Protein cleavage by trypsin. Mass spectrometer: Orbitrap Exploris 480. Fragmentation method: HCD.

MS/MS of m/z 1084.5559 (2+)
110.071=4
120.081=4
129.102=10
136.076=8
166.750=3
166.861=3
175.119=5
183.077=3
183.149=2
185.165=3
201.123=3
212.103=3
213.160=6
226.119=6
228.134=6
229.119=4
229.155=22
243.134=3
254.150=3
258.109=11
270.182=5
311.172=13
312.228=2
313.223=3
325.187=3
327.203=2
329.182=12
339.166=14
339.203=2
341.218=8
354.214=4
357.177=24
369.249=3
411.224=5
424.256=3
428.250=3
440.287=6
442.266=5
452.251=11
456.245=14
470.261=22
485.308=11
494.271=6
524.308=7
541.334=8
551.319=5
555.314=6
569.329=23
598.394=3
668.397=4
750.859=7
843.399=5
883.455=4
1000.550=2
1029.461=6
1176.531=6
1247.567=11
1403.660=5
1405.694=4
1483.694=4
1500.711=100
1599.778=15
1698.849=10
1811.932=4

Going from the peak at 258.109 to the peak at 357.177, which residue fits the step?
They sit 99.068 apart, and that matches valine (V) (residue mass 99.068).

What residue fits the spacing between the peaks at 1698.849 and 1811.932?
The gap equals 113.083 and corresponds to leucine or isoleucine (L/I), which has a residue mass of 113.084.

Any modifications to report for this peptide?
Nope.

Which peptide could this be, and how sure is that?
EAGVIVVPGVAFGEYGEGYVR [0.99]

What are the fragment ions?
120.081 → immonium F
136.076 → immonium Y
175.119 → y1+
183.077 → b2-H2O+
185.165 → VI-CO internal
213.160 → VI internal
228.134 → AGV internal
254.150 → VPG internal
258.109 → b3+
270.182 → GVI internal
312.228 → VIV internal
325.187 → PGVA internal
329.182 → a4+
339.166 → b4-H2O+
341.218 → AGVI internal
357.177 → b4+
369.249 → GVIV internal
442.266 → a5+
452.251 → b5-H2O+
470.261 → b5+
494.271 → y4+
541.334 → a6+
551.319 → b6-H2O+
569.329 → b6+
668.397 → b7+
750.859 → y14++
843.399 → y7+
1029.461 → y9+
1176.531 → y10+
1247.567 → y11+
1403.660 → y13+
1483.694 → y14-NH3+
1500.711 → y14+
1599.778 → y15+
1698.849 → y16+
1811.932 → y17+

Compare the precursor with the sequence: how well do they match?
Using the theoretical m/z of 1084.5548, one obtains an error of +1.0 ppm.

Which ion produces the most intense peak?
That's y14+ at m/z 1500.711, in other words the last 14 residues (PGVAFGEYGEGYVR), charge 1+.

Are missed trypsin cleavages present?
There are none.

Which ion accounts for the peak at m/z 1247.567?
The peak at m/z 1247.567 is y11+: the last 11 residues (AFGEYGEGYVR), charge 1+.